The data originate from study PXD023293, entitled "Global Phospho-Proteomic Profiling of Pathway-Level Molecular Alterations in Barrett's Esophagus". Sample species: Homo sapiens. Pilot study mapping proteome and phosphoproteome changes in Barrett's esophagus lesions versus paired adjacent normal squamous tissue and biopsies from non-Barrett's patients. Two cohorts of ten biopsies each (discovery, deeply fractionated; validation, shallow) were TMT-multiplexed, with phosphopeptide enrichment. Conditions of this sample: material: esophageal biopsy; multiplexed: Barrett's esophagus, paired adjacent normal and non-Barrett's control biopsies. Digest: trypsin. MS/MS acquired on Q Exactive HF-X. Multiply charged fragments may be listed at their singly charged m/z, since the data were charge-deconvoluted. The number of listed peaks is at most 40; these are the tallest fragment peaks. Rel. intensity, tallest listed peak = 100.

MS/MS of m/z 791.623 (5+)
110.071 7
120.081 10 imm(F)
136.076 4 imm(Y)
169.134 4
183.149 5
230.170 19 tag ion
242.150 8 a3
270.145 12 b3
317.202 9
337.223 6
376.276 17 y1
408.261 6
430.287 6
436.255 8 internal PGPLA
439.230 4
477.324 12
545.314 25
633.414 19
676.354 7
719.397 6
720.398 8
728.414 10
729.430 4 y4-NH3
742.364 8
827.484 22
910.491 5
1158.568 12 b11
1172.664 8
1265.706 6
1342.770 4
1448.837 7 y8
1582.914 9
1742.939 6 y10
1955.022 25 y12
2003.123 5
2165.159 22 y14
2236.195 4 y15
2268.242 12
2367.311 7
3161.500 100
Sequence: (+42.01)-AGVFPYRGPGNPVPGPLAPLPDYMSEEK(+229.16)LQEK(+229.16), probability 0.90
Molecular formula: C176[13C]8H283N41[15N]2O51S
Theoretical neutral mass: 3953.0803 Da
Intensity explained: 33%
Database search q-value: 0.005
Protein match: Pre-mRNA-processing-splicing factor 8 (PRPF8, Q6P2Q9)
Residues: 2-33